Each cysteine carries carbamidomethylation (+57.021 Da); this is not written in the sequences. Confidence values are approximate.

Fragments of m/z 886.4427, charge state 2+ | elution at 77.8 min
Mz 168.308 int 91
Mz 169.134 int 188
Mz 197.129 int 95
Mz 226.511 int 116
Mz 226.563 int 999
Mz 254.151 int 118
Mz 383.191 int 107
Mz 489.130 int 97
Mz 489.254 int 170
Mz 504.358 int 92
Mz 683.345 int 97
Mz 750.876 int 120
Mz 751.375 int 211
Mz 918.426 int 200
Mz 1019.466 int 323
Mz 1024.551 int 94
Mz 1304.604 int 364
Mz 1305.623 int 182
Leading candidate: LSAPVGEVTWAGDWQR, high
Modifications: none; Chemical formula: C80H118N22O24; Calculated monoisotopic mass: 1770.8689 Da; Precursor error: +1.1 ppm; Explained intensity: 44%; Cleavages seen: 5 of 15; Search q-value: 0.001; Source protein: Peptide/nickel transport system substrate-binding protein (SAMN02745226_01429, A0A1M7T0D4); Taxon: Fervidobacterium gondwanense
Fragment matches: y3 489.25; y7 918.43; y8 1019.47; y11 1304.60; y13++ 750.88; b3-H2O 254.15; int. PVGE 383.19; y13++ 13C 751.38

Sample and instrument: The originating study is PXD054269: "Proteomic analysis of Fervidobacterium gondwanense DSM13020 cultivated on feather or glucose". Derived from Fervidobacterium gondwanense DSM 13020. Recorded for this sample: strain: DSM 13020; genome: CP126501. Digestion was done with trypsin. Instrument: Orbitrap Exploris 480.